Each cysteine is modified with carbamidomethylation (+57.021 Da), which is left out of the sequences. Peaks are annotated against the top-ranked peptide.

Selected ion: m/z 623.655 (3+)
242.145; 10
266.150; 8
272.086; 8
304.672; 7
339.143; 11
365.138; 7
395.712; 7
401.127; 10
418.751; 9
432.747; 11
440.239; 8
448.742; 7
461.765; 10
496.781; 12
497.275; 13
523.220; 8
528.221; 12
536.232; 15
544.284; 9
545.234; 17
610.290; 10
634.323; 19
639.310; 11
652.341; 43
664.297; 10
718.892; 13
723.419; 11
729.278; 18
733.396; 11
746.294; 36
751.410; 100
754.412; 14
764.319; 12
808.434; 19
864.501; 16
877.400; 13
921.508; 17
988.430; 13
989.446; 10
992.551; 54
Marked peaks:
ion	m/z
y5	536.232
y7	764.319
y8	877.400
b3	339.143
b6	652.341
b7	751.410
b8	864.501
b8++	432.747
b9	921.508
b10	992.551
b10++	496.781
y10-NH3	988.430
b6-H2O	634.323
b7-H2O	733.396
a7	723.419
First choice: SNHVTIVLGAINNTQSNS - 90%
Modifications: none
Formula: C77H129N25O29
Monoisotopic mass: 1867.9388 Da
Explained intensity: 55%
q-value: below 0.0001
Source protein: Large ribosomal subunit protein uL22 (rplV, A5FMZ5)
Residues: 120-137
Species: Flavobacterium johnsoniae
Observed mass: 1867.943 Da

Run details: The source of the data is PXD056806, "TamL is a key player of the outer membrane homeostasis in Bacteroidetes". Taxonomy: Flavobacterium johnsoniae. Recorded for this sample: medium: CYE medium. Digestion was done with trypsin. Instrument | timsTOF Pro.